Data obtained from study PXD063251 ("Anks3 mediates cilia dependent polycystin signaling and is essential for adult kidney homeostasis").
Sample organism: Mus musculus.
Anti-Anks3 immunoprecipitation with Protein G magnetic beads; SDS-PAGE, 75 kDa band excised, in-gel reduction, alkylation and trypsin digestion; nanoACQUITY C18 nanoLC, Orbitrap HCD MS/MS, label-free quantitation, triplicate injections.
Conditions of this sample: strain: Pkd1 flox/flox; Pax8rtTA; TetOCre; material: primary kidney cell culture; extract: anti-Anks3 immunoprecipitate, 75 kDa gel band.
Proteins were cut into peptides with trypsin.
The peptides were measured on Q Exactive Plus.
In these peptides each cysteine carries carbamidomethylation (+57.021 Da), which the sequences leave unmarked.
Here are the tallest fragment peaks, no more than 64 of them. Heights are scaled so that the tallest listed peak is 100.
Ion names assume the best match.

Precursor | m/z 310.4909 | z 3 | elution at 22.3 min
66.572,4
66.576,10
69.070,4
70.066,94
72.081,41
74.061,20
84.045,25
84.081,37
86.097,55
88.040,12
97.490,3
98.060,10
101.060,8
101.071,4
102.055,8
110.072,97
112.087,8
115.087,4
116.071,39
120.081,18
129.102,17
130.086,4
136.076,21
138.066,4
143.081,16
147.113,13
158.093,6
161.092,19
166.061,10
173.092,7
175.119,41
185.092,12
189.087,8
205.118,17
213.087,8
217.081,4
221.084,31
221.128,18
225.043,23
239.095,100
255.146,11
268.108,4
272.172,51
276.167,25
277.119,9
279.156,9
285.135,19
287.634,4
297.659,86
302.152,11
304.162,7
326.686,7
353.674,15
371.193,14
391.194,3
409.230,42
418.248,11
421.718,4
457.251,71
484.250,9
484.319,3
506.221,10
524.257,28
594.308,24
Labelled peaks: 110.072 immonium H; 70.066 immonium P; 297.659 y5++; 457.251 y4; 272.172 y2; 175.119 y1; 84.045 immonium Q-NH3; 594.308 y5; 74.061 immonium T; 285.135 int. FH; 161.092 a2; 120.081 immonium F; 371.193 y6++; 255.146 y2-NH3; 189.087 b2; 112.087 immonium R-NH3; 158.093 y1-NH3; 421.718 y7++; 101.071 immonium Q
What it could be:
1. STFHGQPR (0.99)
Modified residues: none | Theoretical neutral mass: 928.4515 Da | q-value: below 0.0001 | Organism: Mus musculus | Measured neutral mass: 928.451 Da | Order not fixed by the main ion series: G5-Q6